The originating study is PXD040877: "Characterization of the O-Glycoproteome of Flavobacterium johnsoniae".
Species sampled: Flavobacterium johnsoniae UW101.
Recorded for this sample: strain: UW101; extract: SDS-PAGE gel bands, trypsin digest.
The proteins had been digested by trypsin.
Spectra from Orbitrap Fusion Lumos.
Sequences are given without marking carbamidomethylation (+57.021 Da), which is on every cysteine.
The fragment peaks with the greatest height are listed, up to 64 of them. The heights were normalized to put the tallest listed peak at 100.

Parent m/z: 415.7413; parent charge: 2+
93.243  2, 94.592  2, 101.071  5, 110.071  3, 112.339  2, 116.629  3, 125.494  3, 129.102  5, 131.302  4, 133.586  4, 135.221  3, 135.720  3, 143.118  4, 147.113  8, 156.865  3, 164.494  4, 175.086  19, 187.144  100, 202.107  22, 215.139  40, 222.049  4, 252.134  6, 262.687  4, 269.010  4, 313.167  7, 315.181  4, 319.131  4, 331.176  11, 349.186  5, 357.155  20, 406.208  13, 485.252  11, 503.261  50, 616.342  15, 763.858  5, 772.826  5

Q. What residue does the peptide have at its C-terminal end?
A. K (lysine).

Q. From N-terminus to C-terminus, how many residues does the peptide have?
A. 7 residues in total.

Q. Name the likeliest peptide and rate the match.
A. TLIPGW(ox)K (confidence 90%)

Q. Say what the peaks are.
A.
- 129.102: y1-H2O
- 147.113: y1
- 187.144: a2
- 215.139: b2
- 252.134: y4++
- 331.176: y2-H2O
- 349.186: y2
- 357.155: PGW(ox) internal
- 406.208: y3
- 485.252: y4-H2O
- 503.261: y4
- 616.342: y5

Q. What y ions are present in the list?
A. y1, y2, y3, y4 and y5.

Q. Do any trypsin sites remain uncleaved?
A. No site was missed.

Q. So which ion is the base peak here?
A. m/z 187.144 is identified as a2, representing the first 2 residues (TL), charge 1+, minus CO.

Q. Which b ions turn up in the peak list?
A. b2.